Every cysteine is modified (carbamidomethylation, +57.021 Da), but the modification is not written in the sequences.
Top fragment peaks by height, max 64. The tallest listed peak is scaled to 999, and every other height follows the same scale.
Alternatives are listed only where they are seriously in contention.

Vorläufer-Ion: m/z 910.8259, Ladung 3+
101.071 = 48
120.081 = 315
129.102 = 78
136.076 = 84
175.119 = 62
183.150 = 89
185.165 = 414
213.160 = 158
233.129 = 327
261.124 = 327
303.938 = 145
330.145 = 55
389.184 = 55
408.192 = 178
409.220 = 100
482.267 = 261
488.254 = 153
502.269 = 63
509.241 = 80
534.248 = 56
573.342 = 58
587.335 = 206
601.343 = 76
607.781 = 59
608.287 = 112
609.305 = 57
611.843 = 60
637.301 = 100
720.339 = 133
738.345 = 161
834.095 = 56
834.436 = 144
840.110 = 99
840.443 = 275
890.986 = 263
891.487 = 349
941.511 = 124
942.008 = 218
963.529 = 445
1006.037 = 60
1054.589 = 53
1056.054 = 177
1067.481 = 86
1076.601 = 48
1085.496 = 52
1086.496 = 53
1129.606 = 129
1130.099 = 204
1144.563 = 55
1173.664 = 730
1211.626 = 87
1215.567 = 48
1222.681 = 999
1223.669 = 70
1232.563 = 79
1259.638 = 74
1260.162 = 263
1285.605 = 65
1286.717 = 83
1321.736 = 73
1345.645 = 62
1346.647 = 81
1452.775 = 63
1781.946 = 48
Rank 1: VIPYFTQTPYSFLPLPTIKDAYR
Match confidence: good
Modifications: none | Share of listed intensity explained: 53% | Bond coverage: 10 of 22 | Source protein: Basement membrane-specific heparan sulfate proteoglycan core protein (Hspg2, Q05793) | Residues: 2983-3005 | Taxon: Mus musculus | Residues whose order the peaks leave open: V1-I2, P3-Y4, T6-Q7, P9-L13, P16-D20, A21-Y22
Fragment annotation:
y1: 175.119
y3: 409.220
y8: 963.529
y8^2+: 482.267
y9: 1076.601
y10: 1173.664
y10^2+: 587.335
y15^2+: 890.986
y16^2+: 941.511
y18^2+: 1056.054
y19^2+: 1129.606
y21^3+: 840.110
b2: 213.160
a2: 185.165
internal PYF: 408.192
internal PYFT: 509.241
internal PYFTQ: 637.301
internal PYFTQT: 738.345
imm(Q): 101.071
imm(F): 120.081
imm(Y): 136.076
y21^3+ 13C: 840.443
y15^2+ 13C: 891.487
y16^2+ 13C: 942.008
y19^2+ 13C: 1130.099

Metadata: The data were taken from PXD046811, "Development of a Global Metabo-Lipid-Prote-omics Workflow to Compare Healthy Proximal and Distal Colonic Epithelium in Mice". This one is from Mus musculus. Recorded for this sample: genotype: wild type; health: healthy. Peptides were generated by digestion with trypsin. Measured on Q Exactive HF-X (HCD).